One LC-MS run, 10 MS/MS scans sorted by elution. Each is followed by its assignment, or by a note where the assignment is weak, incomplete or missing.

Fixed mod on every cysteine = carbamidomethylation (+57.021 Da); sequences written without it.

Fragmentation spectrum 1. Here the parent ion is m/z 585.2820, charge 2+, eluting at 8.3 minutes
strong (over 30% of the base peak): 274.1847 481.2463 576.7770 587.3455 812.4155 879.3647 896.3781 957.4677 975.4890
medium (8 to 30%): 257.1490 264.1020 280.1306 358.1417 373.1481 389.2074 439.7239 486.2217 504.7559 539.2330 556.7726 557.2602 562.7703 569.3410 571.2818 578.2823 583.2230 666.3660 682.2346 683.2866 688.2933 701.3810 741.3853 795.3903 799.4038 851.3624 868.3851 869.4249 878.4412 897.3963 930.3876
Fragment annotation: 274.1847 [y2+] | 389.2074 [y3+] | 587.3455 [y5+] | 701.3810 [y6+] | 812.4155 [y7+] | 975.4890 [y8+] | 556.7726 [y9++] | 358.1417 [b3+] | 583.2230 [b5+] | 896.3781 [b8+] | 569.3410 [y5-H2O+] | 795.3903 [y7-NH3+] | 957.4677 [y8-H2O+] | 879.3647 [b8-NH3+] | 868.3851 [a8+] | 576.7770 [prec-NH3++]
Best hit: GHYQ[Ammonia-loss]NVVDVR - medium, 65%; else GHYQN[Ammonia-loss]VVDVR - very low, 5%
The site of the modification is ambiguous.
Measured neutral mass: 1168.549 Da

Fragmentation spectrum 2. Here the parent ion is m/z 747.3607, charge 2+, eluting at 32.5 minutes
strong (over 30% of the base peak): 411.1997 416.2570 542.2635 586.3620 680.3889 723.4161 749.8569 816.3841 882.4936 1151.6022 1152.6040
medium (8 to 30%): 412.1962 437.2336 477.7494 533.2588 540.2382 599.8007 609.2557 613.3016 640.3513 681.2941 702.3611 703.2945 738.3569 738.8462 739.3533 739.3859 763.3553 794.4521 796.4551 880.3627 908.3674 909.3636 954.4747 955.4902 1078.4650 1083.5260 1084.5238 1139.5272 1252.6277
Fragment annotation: 416.2570 [y4+] | 586.3620 [y6+] | 723.4161 [y7+] | 794.4521 [y8+] | 954.4747 [y9+] | 477.7494 [y9++] | 1083.5260 [y10+] | 542.2635 [y10++] | 411.1997 [b3+] | 540.2382 [b4+] | 908.3674 [b7+] | 1078.4650 [b9+] | 533.2588 [y10-H2O++] | 880.3627 [a7+] | 738.3569 [prec-H2O++] | 738.8462 [prec-NH3++]
Best hit: [Glu->pyro-Glu]-EWIECAHGIGAIR - medium, 70%
Measured neutral mass: 1492.707 Da

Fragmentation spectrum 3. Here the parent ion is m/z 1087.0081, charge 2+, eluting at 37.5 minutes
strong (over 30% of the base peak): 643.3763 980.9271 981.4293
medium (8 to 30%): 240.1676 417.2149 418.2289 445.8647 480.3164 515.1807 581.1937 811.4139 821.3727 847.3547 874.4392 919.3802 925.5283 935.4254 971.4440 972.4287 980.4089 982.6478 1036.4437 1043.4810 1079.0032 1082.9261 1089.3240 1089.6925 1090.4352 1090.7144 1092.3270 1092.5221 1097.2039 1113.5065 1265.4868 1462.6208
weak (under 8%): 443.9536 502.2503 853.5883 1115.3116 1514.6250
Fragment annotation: 417.2149 [y4+] | 811.4139 [y8+] | 971.4440 [y9+] | 1113.5065 [y11+] | 847.3547 [y16++] | 980.9271 [y19++] | 480.3164 [b5+] | 643.3763 [b6+] | 874.4392 [b8+] | 972.4287 [y19-NH3++] | 981.4293 [y19++ 13C]
Best hit: IVPGLYACGEAACASVHGANR - fairly high, 90%
Chemical formula: C91H145N29O29S2 | Measured neutral mass: 2172.002 Da | Residues the ladder does not order: I1-V2, P3-L5, A7-C8, G9-E10, A14-H17, G18-R21

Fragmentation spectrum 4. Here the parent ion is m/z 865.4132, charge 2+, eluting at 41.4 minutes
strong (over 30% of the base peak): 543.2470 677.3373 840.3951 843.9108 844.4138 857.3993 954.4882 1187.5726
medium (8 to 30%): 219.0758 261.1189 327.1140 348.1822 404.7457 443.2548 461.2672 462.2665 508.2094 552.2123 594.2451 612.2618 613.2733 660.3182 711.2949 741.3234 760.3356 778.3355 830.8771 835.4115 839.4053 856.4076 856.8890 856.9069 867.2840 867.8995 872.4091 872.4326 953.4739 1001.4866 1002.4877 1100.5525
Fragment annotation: 348.1822 [y3+] | 461.2672 [y4+] | 677.3373 [y6+] | 840.3951 [y7+] | 953.4739 [y8+] | 1100.5525 [y9+] | 1187.5726 [y10+] | 543.2470 [b5+] | 443.2548 [y4-H2O+] | 660.3182 [y6-NH3+] | 612.2618 [b6-H2O+] | 872.4326 [b8-H2O+] | 856.4076 [prec-H2O++] | 856.9069 [prec-NH3++]
Best hit: EGGQK[Carbamyl]SFLYSELSNK - low, 40%
Measured neutral mass: 1728.812 Da

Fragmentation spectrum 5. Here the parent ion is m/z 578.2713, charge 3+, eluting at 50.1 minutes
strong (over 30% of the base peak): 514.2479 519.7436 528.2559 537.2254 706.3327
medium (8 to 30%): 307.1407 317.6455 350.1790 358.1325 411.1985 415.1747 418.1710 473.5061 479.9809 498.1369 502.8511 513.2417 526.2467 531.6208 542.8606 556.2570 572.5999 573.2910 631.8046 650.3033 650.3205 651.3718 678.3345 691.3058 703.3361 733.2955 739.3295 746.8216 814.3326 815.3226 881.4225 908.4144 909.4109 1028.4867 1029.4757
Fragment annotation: 307.1407 [y2+] | 537.2254 [y4+] | 650.3205 [y5+] | 514.2479 [y8++] | 706.3327 [b6+] | 418.1710 [y3-H2O+] | 526.2467 [b5-NH3+] | 678.3345 [a6+] | 572.5999 [prec-NH3+++]
Best hit: KIGDEYFT[Dehydrated]FITECK - very low, 35%
Measured neutral mass: 1731.792 Da

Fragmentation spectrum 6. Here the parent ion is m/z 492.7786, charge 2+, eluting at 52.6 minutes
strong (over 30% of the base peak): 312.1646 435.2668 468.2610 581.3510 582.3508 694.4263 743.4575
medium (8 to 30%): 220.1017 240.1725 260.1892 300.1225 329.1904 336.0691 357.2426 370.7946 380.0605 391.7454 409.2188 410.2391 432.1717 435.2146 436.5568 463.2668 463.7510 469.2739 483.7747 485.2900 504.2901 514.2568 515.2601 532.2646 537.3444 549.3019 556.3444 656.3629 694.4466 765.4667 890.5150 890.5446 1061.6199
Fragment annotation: 329.1904 [y3+] | 485.2900 [y4+] | 435.2668 [y8++] | 656.3629 [b6+] | 312.1646 [y3-NH3+] | 468.2610 [y4-NH3+] | 581.3510 [y5-NH3+] | 694.4263 [y6-NH3+] | 765.4667 [y7-NH3+] | 483.7747 [prec-H2O++]
Best hit: DSALLRPGR - low, 55%
Measured neutral mass: 983.543 Da

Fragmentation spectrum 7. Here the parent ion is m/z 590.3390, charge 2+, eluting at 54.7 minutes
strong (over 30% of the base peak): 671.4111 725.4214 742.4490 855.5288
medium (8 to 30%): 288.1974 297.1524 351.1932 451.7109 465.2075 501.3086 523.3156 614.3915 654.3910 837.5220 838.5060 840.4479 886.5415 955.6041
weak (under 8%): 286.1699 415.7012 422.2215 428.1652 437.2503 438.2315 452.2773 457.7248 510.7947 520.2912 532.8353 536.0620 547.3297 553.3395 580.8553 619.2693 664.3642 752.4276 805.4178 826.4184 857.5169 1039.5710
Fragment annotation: 288.1974 [y2+] | 501.3086 [y4+] | 614.3915 [y5+] | 671.4111 [y6+] | 742.4490 [y7+] | 855.5288 [y8+] | 438.2315 [b5+] | 654.3910 [y6-NH3+] | 725.4214 [y7-NH3+] | 838.5060 [y8-NH3+]
Best hit: D[Dehydrated]AGVIAGLNVLR - fairly high, 85%
Chemical formula: C52H90N16O15 | Measured neutral mass: 1178.663 Da | Residues the ladder does not order: D1-V4, N9-V10, L11-R12

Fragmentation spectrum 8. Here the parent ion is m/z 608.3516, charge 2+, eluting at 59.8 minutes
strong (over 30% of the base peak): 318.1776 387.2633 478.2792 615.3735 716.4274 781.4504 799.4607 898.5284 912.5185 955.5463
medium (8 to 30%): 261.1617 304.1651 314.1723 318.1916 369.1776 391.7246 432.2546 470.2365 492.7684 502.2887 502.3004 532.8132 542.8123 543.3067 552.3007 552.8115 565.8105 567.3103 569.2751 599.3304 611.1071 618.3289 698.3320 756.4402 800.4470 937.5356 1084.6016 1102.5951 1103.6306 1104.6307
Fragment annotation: 387.2633 [y3+] | 502.3004 [y4+] | 615.3735 [y5+] | 716.4274 [y6+] | 799.4607 [y7+] | 898.5284 [y8+] | 955.5463 [y9+] | 478.2792 [y9++] | 1102.5951 [y10+] | 261.1617 [b2+] | 318.1776 [b3+] | 781.4504 [y7-H2O+] | 391.7246 [y7-NH3++] | 937.5356 [y9-H2O+] | 1084.6016 [y10-H2O+] | 542.8123 [y10-H2O++] | 543.3067 [y10-NH3++] | 304.1651 [internal FGV]
Best hit: IFGVT[Dehydrated]TLDIVR - fairly high, 90%
Chemical formula: C57H94N14O15 | Measured neutral mass: 1214.689 Da | Residues the ladder does not order: I9-R11

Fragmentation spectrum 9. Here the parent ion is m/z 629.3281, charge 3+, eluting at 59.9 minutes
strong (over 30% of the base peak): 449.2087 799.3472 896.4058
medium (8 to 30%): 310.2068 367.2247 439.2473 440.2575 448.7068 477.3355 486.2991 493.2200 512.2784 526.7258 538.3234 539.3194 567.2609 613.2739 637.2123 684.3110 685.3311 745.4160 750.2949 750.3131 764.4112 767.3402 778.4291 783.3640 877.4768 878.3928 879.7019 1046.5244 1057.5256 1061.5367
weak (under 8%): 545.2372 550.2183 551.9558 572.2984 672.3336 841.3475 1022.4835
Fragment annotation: 512.2784 [y4+] | 799.3472 [y7+] | 896.4058 [y8+] | 448.7068 [y8++] | 310.2068 [b3+] | 538.3234 [b5+] | 764.4112 [b7+] | 878.3928 [y8-H2O+] | 637.2123 [internal PDGDHD]
Best hit: VPIVEPEILPDGDHDLK - fairly high, 90%
Chemical formula: C85H136N20O28 | Measured neutral mass: 1884.962 Da | Residues the ladder does not order: V1-I3, V4-E5, P6-E7, D11-D13, H14-K17

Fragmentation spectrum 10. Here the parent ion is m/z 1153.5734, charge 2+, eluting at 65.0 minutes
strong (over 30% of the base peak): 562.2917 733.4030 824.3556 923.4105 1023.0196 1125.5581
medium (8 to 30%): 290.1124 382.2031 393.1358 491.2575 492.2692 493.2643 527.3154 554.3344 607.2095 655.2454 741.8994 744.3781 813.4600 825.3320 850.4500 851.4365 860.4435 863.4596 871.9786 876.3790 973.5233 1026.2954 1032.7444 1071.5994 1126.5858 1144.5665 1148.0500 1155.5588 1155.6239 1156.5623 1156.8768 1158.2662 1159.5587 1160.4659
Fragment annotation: 491.2575 [y4+] | 562.2917 [y5+] | 860.4435 [y9+] | 973.5233 [y10+] | 741.8994 [y16++] | 1023.0196 [y22++] | 824.3556 [b8+] | 923.4105 [b9+] | 290.1124 [y2-NH3+] | 733.4030 [y16-NH3++] | 1144.5665 [prec-H2O++] | 393.1358 [internal YGGN[Deamidated]]
Best hit: NFYGGN[Deamidated]GIVGAQGPLGAGIALACK - very low, 35%
Measured neutral mass: 2305.132 Da

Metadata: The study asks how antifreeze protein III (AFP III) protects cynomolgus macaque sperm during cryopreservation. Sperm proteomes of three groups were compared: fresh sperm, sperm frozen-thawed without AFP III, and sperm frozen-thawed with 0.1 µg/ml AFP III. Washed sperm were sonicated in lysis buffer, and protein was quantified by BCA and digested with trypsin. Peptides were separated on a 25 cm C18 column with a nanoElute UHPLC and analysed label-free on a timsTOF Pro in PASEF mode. Sample details: organism: Macaca fascicularis; material: sperm. The proteins were cleaved with trypsin. Acquired on timsTOF Pro.